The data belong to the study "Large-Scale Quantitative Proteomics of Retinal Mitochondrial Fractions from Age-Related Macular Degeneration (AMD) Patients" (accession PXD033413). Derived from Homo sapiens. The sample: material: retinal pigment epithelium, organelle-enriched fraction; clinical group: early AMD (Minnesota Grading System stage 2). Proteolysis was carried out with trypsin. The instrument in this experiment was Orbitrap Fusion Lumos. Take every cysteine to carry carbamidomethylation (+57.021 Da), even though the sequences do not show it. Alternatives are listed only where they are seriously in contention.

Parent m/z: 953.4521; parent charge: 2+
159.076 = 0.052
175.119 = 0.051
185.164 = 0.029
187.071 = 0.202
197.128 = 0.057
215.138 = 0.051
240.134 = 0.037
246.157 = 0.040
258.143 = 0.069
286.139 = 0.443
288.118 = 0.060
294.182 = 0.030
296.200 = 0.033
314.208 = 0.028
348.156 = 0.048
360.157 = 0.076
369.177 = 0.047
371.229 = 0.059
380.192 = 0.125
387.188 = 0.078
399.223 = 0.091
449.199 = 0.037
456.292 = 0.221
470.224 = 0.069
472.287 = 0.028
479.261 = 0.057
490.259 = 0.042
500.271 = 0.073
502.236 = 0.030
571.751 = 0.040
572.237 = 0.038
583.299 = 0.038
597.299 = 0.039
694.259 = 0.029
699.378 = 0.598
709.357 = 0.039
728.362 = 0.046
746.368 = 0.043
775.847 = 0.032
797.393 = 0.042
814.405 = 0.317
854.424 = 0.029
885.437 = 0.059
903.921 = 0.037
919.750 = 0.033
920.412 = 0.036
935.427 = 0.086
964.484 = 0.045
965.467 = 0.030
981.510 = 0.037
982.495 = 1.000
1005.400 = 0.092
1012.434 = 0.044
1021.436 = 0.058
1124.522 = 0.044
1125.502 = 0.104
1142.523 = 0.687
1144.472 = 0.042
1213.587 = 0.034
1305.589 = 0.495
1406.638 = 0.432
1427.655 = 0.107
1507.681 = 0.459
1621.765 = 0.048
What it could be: {"GEVITTYCPAN[Deamidated]NEPIAR": "98%"}
Formula: C81H128N22O29S
Share of listed intensity explained: 76%
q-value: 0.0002
Organism: Homo sapiens
Precursor neutral mass: 1904.890 Da
Order taken from the database: G1-E2, N12-E13, P14-I15
What each peak is:
a(2)	159.076
y(1)	175.119
b(2)	187.071
IT-H2O internal	197.128
IT internal	215.138
y(2)	246.157
a(3)	258.143
b(3)	286.139
VIT internal	314.208
a(4)	371.229
b(4)	399.223
y(4)	456.292
b(5)	500.271
y(6)	699.378
b(7)-H2O	746.368
y(7)	814.405
y(8)	885.437
y(9)-H2O	964.484
y(9)-NH3	965.467
y(9)	982.495
y(10)-H2O	1124.522
y(10)-NH3	1125.502
y(10)	1142.523
y(11)	1305.589
y(12)	1406.638
y(13)	1507.681